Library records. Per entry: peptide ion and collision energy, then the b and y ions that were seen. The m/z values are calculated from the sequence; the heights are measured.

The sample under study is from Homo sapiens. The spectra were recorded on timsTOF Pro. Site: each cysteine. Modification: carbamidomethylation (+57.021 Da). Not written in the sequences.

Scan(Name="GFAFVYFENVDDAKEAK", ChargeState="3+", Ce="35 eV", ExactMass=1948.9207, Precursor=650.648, peakList=[(276.134, 0.596, "b3"), (331.179, 0.571, "y6++"), (475.287, 0.379, "y4"), (546.325, 0.366, "y5"), (633.304, 1.000, "y11++"), (714.836, 0.677, "y12++"), (776.378, 0.640, "y7"), (875.447, 0.683, "y8"), (989.490, 0.422, "y9"), (1118.532, 0.174, "y10")])

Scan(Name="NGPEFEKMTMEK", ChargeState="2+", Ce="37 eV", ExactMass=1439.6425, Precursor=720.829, peakList=[(398.167, 1.000, "b4"), (407.196, 0.103, "y3"), (639.284, 0.678, "y5"), (767.379, 0.954, "y6"), (802.373, 0.552, "b7"), (896.422, 0.563, "y7"), (1034.461, 0.644, "b9"), (1043.490, 0.712, "y8"), (1172.533, 0.391, "y9"), (1269.585, 0.310, "y10"), (1294.544, 0.954, "b11")])

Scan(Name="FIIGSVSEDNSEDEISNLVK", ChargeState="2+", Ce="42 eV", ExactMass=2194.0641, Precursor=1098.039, peakList=[(261.160, 0.524, "b2"), (431.265, 0.653, "b4"), (473.308, 0.194, "y4"), (560.340, 0.476, "y5"), (617.366, 1.000, "b6"), (673.424, 0.605, "y6"), (833.440, 0.274, "b8"), (917.494, 0.581, "y8"), (948.467, 0.314, "b9"), (1062.510, 0.516, "b10"), (1133.568, 0.266, "y10"), (1149.542, 0.573, "b11"), (1362.638, 0.605, "y12"), (1578.713, 0.791, "y14")])

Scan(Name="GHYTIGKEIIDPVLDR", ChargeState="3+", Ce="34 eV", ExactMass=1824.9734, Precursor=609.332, peakList=[(358.151, 0.375, "b3"), (403.230, 0.117, "y3"), (443.725, 0.127, "b8++"), (459.199, 0.219, "b4"), (500.267, 0.395, "b9++"), (502.298, 0.678, "y4"), (599.346, 0.732, "y10++"), (599.351, 1.000, "y5"), (629.304, 0.517, "b6"), (712.383, 0.127, "b13++"), (714.378, 0.346, "y6"), (734.922, 0.380, "y13++"), (816.454, 0.556, "y14++"), (827.462, 0.380, "y7"), (886.442, 0.337, "b8"), (940.546, 0.400, "y8"), (1069.589, 0.444, "y9")])

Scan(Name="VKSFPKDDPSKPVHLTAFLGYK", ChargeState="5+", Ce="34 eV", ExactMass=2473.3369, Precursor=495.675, peakList=[(310.176, 0.858, "y2"), (367.198, 1.000, "y3"), (462.271, 0.672, "b4"), (480.282, 0.398, "y4"), (627.350, 0.637, "y5"), (698.387, 0.947, "y6"), (799.435, 0.124, "y7"), (912.519, 0.274, "y8"), (917.473, 0.584, "b8"), (1049.578, 0.451, "y9"), (1101.557, 0.301, "b10"), (1164.623, 0.080, "b21++")])

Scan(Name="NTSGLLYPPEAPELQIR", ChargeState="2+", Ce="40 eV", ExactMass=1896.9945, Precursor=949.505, peakList=[(473.235, 0.590, "b5"), (586.320, 0.482, "b6"), (749.383, 1.000, "b7"), (755.441, 0.425, "y6"), (826.478, 0.590, "y7"), (846.436, 0.561, "b8"), (1149.626, 0.446, "y10"), (1312.690, 0.079, "y11"), (1425.774, 0.273, "y12")])

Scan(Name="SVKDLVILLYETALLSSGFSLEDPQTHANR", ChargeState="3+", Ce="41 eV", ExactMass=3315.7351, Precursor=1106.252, peakList=[(412.212, 0.821, "y7++"), (430.230, 1.000, "b4"), (543.314, 0.420, "b5"), (642.382, 0.438, "b6"), (723.416, 0.370, "b13++"), (755.466, 0.457, "b7"), (779.958, 0.778, "b14++"), (823.382, 0.685, "y15++"), (823.417, 0.216, "y7"), (868.550, 0.198, "b8"), (936.466, 0.420, "y17++"), (938.444, 0.642, "y8"), (981.634, 0.704, "b9"), (1087.030, 0.278, "y20++"), (1168.561, 0.759, "y21++"), (1190.156, 0.302, "b22++"), (1273.740, 0.198, "b11"), (1281.645, 0.525, "y23++"), (1338.187, 0.475, "y24++"), (1471.692, 0.185, "y13")])

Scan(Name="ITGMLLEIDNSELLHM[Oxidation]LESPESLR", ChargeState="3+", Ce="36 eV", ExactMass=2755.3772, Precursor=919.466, peakList=[(403.201, 0.419, "b4"), (516.285, 1.000, "b5"), (601.330, 0.301, "y5"), (629.369, 0.517, "b6"), (688.362, 0.562, "y6"), (720.879, 0.566, "y12++"), (758.412, 0.379, "b7"), (871.496, 0.281, "b8"), (930.489, 0.443, "y8"), (943.452, 0.296, "y16++"), (999.994, 0.443, "y17++"), (1035.018, 0.557, "b18++"), (1064.515, 0.305, "y18++"), (1121.057, 0.468, "y19++"), (1177.599, 0.389, "y20++"), (1271.630, 0.374, "y22++")])

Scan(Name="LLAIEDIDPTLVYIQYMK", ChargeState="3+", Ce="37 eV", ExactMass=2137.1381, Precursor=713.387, peakList=[(227.175, 0.506, "b2"), (298.213, 0.551, "b3"), (411.297, 0.437, "b4"), (441.217, 0.677, "y3"), (540.339, 0.234, "b5"), (569.275, 0.487, "y4"), (655.366, 0.475, "b6"), (682.359, 1.000, "y5"), (742.397, 0.392, "y12++"), (768.450, 0.297, "b7"), (845.423, 0.583, "y6"), (883.477, 0.386, "b8"), (944.491, 0.785, "y7"), (1057.575, 0.532, "y8"), (1081.578, 0.063, "b10"), (1194.662, 0.234, "b11"), (1255.676, 0.443, "y10"), (1293.730, 0.247, "b12"), (1370.702, 0.544, "y11")])

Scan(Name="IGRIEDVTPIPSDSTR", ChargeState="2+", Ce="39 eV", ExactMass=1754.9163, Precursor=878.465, peakList=[(363.199, 1.000, "y3"), (569.341, 0.766, "b5"), (783.436, 0.704, "b7"), (872.447, 0.741, "y8"), (884.484, 0.766, "b8"), (1072.563, 0.839, "y10"), (1187.590, 0.556, "y11")])

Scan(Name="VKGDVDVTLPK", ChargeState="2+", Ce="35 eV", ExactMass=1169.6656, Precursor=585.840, peakList=[(244.166, 0.889, "y2"), (357.250, 1.000, "y3"), (557.366, 0.568, "y5"), (614.314, 0.235, "b6"), (672.393, 0.704, "y6"), (771.461, 0.926, "y7"), (886.488, 0.494, "y8"), (927.515, 0.617, "b9"), (943.509, 0.790, "y9"), (1071.604, 0.580, "y10")])

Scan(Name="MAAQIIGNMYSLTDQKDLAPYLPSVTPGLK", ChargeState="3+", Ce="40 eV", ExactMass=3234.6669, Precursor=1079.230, peakList=[(402.181, 0.570, "b4"), (414.271, 0.452, "y4"), (515.265, 0.682, "b5"), (586.340, 1.000, "y11++"), (621.858, 0.615, "y12++"), (628.349, 0.792, "b6"), (701.419, 0.111, "y7"), (798.472, 0.607, "y8"), (883.434, 0.948, "b16++"), (940.948, 0.407, "b17++"), (997.490, 0.800, "b18++"), (1033.008, 0.319, "b19++"), (1072.086, 0.696, "y20++"), (1081.535, 0.719, "b20++"), (1171.672, 0.467, "y11"), (1293.633, 0.496, "b12"), (1304.670, 0.578, "y24++"), (1361.185, 0.533, "b25++"), (1417.754, 0.281, "y26++")])